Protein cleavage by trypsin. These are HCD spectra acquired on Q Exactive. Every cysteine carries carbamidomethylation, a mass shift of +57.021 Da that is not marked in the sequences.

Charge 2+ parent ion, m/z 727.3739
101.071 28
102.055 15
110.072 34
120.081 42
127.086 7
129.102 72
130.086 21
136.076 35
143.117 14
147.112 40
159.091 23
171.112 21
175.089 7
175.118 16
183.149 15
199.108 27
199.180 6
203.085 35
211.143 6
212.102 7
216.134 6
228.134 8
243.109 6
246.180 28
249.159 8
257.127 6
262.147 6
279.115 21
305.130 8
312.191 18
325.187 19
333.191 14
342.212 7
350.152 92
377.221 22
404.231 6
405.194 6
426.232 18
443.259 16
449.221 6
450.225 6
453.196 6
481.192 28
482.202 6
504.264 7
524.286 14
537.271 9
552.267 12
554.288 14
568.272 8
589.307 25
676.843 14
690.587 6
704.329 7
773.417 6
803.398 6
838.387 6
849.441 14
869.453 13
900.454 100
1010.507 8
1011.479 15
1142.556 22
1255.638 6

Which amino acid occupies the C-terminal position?
K, that is, lysine.

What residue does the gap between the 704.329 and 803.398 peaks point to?
Observed 99.069, residue mass 99.068, matched to valine (V).

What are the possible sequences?
TPLNQPVDGQAWK (confidence 99%)

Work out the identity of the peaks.
y8 = 900.454; y1-H2O = 129.102; y1 = 147.112; imm. Q = 101.071; b2 = 199.108; y5 = 589.307; imm. W = 159.091; y10 = 1142.556; y1-NH3 = 130.086; a2 = 171.112; internal PLN = 325.187; b4 = 426.232; b3 = 312.191; y9-NH3 = 1011.479; b5 = 554.288; y12^2 = 676.843; y2 = 333.191; b5-NH3 = 537.271; internal PVDGQA = 568.272; y9-H2O = 1010.507; y6 = 704.329; y3 = 404.231; y7 = 803.398; y11 = 1255.638

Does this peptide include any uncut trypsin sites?
None present.